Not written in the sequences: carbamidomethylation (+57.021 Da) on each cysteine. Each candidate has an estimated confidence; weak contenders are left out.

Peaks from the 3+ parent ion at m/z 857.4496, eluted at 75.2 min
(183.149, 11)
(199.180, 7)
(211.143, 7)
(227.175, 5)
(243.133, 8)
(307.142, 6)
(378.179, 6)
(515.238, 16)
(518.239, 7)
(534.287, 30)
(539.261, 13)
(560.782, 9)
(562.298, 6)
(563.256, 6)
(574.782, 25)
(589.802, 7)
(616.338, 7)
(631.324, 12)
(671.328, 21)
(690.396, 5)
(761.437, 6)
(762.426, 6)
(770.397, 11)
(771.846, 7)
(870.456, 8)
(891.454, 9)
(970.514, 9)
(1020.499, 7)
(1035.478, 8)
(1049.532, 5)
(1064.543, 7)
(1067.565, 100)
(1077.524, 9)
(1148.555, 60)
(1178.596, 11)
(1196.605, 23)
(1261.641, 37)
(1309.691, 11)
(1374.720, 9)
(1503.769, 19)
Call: LPDHVSLEEGALLEPLSVGVHACK
Chance of being right: 0.99
Formula: C113H184N30O36S; Monoisotopic mass: 2569.3210 Da; Share of listed intensity explained: 86%; Bonds covered: 15 of 23; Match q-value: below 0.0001; Order taken from the database: L1-P2, D3-V5, S6-E8, L16-S17, G19-V20, C23-K24
Peak identities: 1067.565 = y10; 1148.555 = b11; 1261.641 = b12; 534.287 = y10++; 574.782 = b11++; 1196.605 = y11; 671.328 = y6; 1503.769 = b14; 515.238 = y4; 539.261 = b10++; 631.324 = b12++; 183.149 = a2; 1309.691 = y12; 770.397 = y7; 1178.596 = y11-H2O; 1077.524 = b10; 970.514 = y9; 891.454 = b8; 1374.720 = b13; 243.133 = int. LE; 589.802 = y11-H2O++; 199.180 = int. LL-CO; 1020.499 = b9; 211.143 = b2; 378.179 = y3; 562.298 = b5; 307.142 = y2; 227.175 = int. LL

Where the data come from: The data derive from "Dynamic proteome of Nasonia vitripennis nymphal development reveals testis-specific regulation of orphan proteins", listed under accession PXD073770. Sample: Nasonia vitripennis. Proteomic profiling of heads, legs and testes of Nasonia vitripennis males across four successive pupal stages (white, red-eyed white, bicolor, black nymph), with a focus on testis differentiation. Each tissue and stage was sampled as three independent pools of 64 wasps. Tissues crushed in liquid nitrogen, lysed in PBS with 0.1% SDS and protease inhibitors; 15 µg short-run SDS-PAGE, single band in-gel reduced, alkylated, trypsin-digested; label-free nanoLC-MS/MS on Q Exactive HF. The proteins had been digested by trypsin. Instrument | Q Exactive HF.